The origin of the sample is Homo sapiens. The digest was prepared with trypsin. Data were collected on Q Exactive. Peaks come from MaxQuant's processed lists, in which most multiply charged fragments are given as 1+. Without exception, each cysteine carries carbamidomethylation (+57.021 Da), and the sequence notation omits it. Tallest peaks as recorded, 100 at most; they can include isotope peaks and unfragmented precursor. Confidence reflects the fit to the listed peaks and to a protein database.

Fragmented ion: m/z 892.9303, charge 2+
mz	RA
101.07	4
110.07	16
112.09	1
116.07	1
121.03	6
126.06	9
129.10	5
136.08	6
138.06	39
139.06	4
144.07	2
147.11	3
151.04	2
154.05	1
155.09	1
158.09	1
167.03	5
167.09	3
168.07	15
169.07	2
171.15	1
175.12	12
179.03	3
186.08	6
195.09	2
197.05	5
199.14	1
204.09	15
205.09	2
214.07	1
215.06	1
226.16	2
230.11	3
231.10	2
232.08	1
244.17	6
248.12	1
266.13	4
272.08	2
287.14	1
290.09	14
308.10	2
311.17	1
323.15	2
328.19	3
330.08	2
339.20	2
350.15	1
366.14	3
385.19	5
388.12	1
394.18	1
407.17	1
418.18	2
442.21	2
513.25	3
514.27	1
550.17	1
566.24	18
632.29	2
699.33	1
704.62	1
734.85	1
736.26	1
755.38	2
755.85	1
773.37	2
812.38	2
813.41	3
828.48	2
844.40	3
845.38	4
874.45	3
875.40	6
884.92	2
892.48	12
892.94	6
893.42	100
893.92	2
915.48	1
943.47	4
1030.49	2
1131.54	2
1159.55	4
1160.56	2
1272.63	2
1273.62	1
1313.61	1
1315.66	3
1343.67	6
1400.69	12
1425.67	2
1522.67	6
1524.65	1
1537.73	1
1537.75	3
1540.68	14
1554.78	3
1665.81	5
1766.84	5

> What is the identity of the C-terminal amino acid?
T (threonine).

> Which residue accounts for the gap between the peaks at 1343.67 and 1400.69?
Here the gap is 57.02, a match for glycine (G) with its residue mass of 57.02.

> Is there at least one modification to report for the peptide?
No reportable modification.

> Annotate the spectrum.
m/z 248.12: y2 +QT
m/z 442.21: y4 +GH
m/z 513.25: b4
m/z 773.37: b6 +PY
m/z 844.40: b7 +A
m/z 943.47: b8 +V
m/z 1159.55: b10 +SE
m/z 1272.63: b11 +L
m/z 1343.67: b12 +A
m/z 1400.69: b13 +G
m/z 1537.75: b14 +H
m/z 1665.81: b15 +Q
m/z 230.11: y2-H2O
m/z 231.10: y2-NH3
m/z 915.48: a8
m/z 892.94: precursor^2
m/z 266.13: AGH internal
m/z 323.15: GHQ internal
m/z 394.18: AGHQ internal
m/z 101.07: Q immonium
m/z 110.07: H immonium
m/z 112.09: R-NH3 immonium
m/z 136.08: Y immonium

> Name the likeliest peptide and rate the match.
NNRQPYAVSELAGHQT 90%

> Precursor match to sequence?
The calculated m/z equals 892.9374; accordingly, the error equals -7.9 ppm.